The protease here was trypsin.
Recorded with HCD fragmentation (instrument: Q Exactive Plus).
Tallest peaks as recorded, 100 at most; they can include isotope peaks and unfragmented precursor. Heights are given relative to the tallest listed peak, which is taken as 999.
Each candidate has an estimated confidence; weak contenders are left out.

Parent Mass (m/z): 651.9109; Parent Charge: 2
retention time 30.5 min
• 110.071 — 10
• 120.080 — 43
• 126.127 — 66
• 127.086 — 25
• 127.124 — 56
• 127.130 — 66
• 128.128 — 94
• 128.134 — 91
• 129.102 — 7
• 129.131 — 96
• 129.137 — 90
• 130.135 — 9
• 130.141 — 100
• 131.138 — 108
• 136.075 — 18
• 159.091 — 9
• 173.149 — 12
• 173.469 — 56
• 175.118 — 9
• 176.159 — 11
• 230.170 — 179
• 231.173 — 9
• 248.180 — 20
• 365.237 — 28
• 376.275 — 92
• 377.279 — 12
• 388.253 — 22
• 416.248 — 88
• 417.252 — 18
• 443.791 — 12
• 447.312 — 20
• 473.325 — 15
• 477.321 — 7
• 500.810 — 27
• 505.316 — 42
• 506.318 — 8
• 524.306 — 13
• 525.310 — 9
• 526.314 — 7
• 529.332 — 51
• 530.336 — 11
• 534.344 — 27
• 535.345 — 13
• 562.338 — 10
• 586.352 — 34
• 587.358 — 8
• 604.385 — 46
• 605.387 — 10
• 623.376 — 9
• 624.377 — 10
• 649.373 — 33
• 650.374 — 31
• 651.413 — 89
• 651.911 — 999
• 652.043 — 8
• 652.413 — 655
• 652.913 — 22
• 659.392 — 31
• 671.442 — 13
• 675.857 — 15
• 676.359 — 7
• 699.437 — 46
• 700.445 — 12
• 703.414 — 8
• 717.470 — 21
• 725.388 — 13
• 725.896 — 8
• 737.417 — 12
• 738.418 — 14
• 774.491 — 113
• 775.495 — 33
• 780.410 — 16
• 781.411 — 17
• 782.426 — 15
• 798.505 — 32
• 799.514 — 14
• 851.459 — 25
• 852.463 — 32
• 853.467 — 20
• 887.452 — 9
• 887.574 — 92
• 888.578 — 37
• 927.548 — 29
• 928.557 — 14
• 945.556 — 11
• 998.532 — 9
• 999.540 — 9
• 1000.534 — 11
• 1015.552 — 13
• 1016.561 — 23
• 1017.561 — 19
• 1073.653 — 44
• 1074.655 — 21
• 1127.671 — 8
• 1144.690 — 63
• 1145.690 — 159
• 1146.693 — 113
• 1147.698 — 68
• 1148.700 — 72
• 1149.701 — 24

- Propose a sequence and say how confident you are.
  (+229.16)-WLGLVEK(+229.16) 99%

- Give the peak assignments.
  126.127 tag reporter, 127.124 tag reporter, 127.130 tag reporter, 128.128 tag reporter, 128.134 tag reporter, 129.131 tag reporter, 129.137 tag reporter, 130.135 tag reporter, 130.141 tag reporter, 131.138 tag reporter, 159.091 imm. W, 230.170 intact tag, 231.173 intact tag 13C, 376.275 y1, 377.279 y1 13C, 388.253 a1, 416.248 b1, 417.252 b1 13C, 505.316 y2, 506.318 y2 13C, 529.332 b2, 530.336 b2 13C, 586.352 b3, 587.358 b3 13C, 604.385 y3, 605.387 y3 13C, 651.911 precursor^2+, 652.413 precursor^2+ 13C, 652.913 precursor^2+ 13C2, 671.442 a4, 699.437 b4, 700.445 b4 13C, 717.470 y4, 774.491 y5, 775.495 y5 13C, 798.505 b5, 799.514 b5 13C, 887.574 y6, 888.578 y6 13C, 927.548 b6, 928.557 b6 13C

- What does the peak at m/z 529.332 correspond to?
  For m/z 529.332, the assignment is b2: the first 2 residues (WL), charge 1+.

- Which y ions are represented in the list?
  y1, y2, y3, y4, y5 and y6.